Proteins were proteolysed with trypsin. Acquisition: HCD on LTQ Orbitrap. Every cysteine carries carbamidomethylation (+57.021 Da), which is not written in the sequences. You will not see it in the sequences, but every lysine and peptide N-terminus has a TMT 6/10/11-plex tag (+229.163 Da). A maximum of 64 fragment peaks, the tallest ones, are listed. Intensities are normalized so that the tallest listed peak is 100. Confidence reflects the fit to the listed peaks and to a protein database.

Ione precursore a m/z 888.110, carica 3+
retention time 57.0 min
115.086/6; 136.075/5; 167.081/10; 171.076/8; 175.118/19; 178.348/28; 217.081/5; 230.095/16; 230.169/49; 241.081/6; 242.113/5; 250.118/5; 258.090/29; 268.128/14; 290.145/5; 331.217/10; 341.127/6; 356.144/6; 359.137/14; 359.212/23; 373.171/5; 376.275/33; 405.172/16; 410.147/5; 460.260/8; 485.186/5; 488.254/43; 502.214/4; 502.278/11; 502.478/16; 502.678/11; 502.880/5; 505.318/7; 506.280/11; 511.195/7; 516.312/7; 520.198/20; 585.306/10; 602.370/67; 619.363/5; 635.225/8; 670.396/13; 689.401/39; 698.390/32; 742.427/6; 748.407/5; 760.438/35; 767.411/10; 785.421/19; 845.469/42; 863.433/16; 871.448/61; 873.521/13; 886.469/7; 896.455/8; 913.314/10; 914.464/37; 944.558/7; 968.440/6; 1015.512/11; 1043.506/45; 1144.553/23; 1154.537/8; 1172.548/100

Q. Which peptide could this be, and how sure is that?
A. EEPLSEEEPCTSTAIASPEK (99%)

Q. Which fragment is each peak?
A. int SE (217.081), int PC-CO (230.095), tag ion (230.169), int PC (258.090), a1+ (331.217), int PCT-H2O (341.127), int EEP (356.144), int PCT (359.137), b1+ (359.212), y1+ (376.275), a2+ (460.260), int EEEP (485.186), b2+ (488.254), y2+ (505.318), b3+ (585.306), y3+ (602.370), a4+ (670.396), y4+ (689.401), b4+ (698.390), y5-H2O+ (742.427), y5+ (760.438), b5-H2O+ (767.411), b5+ (785.421), y6+ (873.521), a6+ (886.469), b6-H2O+ (896.455), b6+ (914.464), y7+ (944.558), a7+ (1015.512), b7+ (1043.506), a8+ (1144.553), b8-H2O+ (1154.537), b8+ (1172.548)

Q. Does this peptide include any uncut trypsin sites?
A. None present.

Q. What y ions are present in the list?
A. y1, y2, y3, y4, y5, y6 and y7.

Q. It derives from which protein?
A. Nucleolar protein 58 (NOP58, Q9Y2X3, Homo sapiens), residues 498 to 517.